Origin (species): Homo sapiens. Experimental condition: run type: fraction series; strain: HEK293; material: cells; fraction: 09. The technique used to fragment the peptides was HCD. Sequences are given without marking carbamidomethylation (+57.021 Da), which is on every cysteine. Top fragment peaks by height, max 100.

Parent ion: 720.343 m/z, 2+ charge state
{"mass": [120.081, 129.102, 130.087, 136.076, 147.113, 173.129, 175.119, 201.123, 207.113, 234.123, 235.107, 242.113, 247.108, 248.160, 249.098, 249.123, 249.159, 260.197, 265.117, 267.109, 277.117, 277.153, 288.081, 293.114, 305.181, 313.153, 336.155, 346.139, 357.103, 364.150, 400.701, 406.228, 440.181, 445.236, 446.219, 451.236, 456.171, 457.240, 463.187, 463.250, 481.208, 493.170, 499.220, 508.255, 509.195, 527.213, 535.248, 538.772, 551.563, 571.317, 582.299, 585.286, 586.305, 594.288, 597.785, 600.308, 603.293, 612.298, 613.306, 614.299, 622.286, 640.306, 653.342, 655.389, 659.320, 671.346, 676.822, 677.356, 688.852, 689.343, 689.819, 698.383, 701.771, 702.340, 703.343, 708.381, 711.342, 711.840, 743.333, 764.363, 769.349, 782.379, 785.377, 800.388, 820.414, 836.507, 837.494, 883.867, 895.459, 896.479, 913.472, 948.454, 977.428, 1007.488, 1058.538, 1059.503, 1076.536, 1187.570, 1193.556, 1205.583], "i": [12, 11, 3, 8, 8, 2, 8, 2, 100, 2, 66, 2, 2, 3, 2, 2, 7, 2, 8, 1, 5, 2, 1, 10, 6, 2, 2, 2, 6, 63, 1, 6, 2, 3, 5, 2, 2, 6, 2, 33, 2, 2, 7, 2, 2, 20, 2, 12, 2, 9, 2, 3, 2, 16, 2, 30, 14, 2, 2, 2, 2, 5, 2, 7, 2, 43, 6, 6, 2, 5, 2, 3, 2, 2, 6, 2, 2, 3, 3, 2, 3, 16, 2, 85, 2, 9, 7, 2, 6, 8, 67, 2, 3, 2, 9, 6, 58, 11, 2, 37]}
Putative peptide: SFEYIEAHGTGTK - near certain, 99%
PTMs: none; Theoretical neutral mass: 1438.6729 Da; Explained intensity: 83%; Backbone bonds with an ion: 12 of 12; Species: Homo sapiens
Fragment annotation:
147.113 y1
248.160 y2
305.181 y3
406.228 y4
463.250 y5
600.308 y6
671.346 y7
800.388 y8
400.701 y8^2
913.472 y9
457.240 y9^2
1076.536 y10
538.772 y10^2
1205.583 y11
603.293 y11^2
676.822 y12^2
235.107 b2
364.150 b3
527.213 b4
977.428 b8
129.102 y1-18
130.087 y1-17
445.236 y5-18
446.219 y5-17
582.299 y6-18
653.342 y7-18
782.379 y8-18
895.459 y9-18
1059.503 y10-17
1187.570 y11-18
594.288 y11-18^2
346.139 b3-18
622.286 b5-18
207.113 a2
336.155 a3
499.220 a4
711.342 precursor-18^2
249.123 int(FE-28)
249.159 int(YI-28)
265.117 int(EY-28)
277.117 int(FE)
277.153 int(YI)
293.114 int(EY)
440.181 int(FEY)
120.081 imm(F)
136.076 imm(Y)
711.840 precursor-18^2 13C